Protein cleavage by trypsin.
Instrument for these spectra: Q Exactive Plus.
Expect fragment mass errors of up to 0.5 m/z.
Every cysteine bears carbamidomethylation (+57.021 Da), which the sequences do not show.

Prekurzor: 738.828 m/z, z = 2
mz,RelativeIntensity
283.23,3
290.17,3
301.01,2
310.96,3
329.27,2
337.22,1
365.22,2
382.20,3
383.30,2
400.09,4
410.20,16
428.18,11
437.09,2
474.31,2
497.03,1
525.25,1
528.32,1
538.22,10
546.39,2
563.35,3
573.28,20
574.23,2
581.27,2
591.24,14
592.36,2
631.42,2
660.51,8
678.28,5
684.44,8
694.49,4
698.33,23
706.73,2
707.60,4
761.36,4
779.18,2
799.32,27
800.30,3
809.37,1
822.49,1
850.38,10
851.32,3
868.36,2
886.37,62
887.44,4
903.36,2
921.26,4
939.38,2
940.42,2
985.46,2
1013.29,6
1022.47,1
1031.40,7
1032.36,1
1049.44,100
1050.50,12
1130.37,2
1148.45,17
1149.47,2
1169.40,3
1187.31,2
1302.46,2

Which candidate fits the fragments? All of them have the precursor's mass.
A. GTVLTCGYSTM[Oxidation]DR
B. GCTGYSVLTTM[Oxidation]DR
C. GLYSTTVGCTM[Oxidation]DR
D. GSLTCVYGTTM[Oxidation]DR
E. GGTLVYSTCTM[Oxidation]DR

E; GGTLVYSTCTM[Oxidation]DR. Looking at matched b and y ions, we get 6 for A, 7 for B, 10 for C, 6 for D and 19 for E.

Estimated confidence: 99%
Annotated peaks: 290.17 (y2); 437.09 (y3); 538.22 (y4); 698.33 (y5); 799.32 (y6); 886.37 (y7); 1049.44 (y8); 1148.45 (y9); 631.42 (y10^2); 329.27 (b4); 428.18 (b5); 591.24 (b6); 678.28 (b7); 939.38 (b9); 868.36 (y7-18); 1031.40 (y8-18); 410.20 (b5-18); 573.28 (b6-18); 761.36 (b8-18); 1022.47 (b10-18); 1169.40 (b11-18); 563.35 (a6); 574.23 (b6-18 iso1); 592.36 (b6 iso1); 800.30 (y6 iso1); 887.44 (y7 iso1); 1050.50 (y8 iso1); 1149.47 (y9 iso1)